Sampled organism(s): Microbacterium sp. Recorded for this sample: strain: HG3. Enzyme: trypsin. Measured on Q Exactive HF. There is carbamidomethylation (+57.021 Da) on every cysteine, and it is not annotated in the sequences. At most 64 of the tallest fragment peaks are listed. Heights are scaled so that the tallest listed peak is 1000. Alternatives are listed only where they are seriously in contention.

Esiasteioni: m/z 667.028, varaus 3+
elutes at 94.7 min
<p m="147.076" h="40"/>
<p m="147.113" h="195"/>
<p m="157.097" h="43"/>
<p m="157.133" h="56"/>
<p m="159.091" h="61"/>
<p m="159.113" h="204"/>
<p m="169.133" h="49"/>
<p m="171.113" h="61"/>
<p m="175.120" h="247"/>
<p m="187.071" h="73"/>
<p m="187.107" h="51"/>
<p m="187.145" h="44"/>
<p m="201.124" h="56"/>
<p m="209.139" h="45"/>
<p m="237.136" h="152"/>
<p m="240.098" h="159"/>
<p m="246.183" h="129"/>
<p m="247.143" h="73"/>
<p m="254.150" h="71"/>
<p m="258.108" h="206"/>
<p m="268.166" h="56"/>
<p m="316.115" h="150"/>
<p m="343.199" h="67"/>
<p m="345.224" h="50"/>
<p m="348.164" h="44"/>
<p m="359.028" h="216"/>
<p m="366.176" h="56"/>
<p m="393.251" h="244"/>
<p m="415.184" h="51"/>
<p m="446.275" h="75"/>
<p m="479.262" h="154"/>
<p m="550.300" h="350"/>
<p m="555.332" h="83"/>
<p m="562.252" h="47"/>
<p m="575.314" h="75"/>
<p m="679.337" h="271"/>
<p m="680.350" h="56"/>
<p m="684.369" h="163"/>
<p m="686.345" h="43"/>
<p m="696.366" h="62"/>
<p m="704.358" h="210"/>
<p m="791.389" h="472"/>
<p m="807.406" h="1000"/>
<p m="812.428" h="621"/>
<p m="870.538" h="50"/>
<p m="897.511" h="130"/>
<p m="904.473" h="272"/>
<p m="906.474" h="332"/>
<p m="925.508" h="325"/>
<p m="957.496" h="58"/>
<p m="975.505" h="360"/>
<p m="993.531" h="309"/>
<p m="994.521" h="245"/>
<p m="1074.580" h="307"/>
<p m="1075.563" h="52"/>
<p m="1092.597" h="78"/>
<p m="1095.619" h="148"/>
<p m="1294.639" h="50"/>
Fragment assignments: 812.428 (b7), 791.389 (y7), 975.505 (y9), 925.508 (b8), 1074.580 (y10), 904.473 (y8), 175.120 (y1), 704.358 (y6), 684.369 (b6), 479.262 (y9-H2O++), 1095.619 (b10), 897.511 (a8), 555.332 (b5), 446.275 (y4), 575.314 (y5), 957.496 (y9-H2O), 415.184 (internal DAVE), 345.224 (y3), 686.345 (y6-H2O)
Top candidate: RIDAVEQIVALSEETGIR
Confidence: high
Alternative assignments: nothing close
Elemental formula: C85H147N25O30 | Bond coverage: 12 of 17 | Order taken from the database: R1-V5, G16-I17
Further peaks fit a co-eluting peptide: HVELAEQVVSVGEEVFVK (3+), giving 147.113 (y1), 237.136 (b2), 246.183 (y2), 366.176 (b3), 393.251 (y3), 550.300 (b5), 807.406 (b7), 906.474 (b8), 993.531 (y9), 1092.597 (y10)